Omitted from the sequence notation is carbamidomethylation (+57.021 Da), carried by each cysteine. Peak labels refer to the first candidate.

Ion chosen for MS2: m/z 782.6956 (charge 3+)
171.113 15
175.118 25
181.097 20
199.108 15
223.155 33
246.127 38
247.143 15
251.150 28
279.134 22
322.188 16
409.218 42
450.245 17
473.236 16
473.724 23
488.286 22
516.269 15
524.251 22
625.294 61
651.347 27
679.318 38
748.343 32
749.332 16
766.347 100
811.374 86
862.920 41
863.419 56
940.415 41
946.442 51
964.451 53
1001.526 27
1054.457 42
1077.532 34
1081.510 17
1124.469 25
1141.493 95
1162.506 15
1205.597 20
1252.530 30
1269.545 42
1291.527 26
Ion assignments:
175.118: y1
409.218: y3
524.251: y4
625.294: y5
811.374: y6
940.415: y7
1054.457: y8
1141.493: y9
1269.545: y10
251.150: b2
322.188: b3
450.245: b4
679.318: b6
766.347: b7
964.451: b9
1077.532: b10
1205.597: b11
1124.469: y9-17
1252.530: y10-17
748.343: b7-18
946.442: b9-18
473.724: b9-18(2+)
223.155: a2
171.113: int PT-28
181.097: int PT-18
199.108: int PT
Rank 1: HIAQNDSPTLQSNEWTDSFR
Estimated confidence: 99%
Mods: none
Theoretical neutral mass: 2345.0673 Da
Precursor error: -1.0 ppm
Intensity explained: 74%
Taxon: Homo sapiens
Observed mass: 2345.065 Da

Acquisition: The sample comes from Homo sapiens. Spectra were acquired by HCD fragmentation.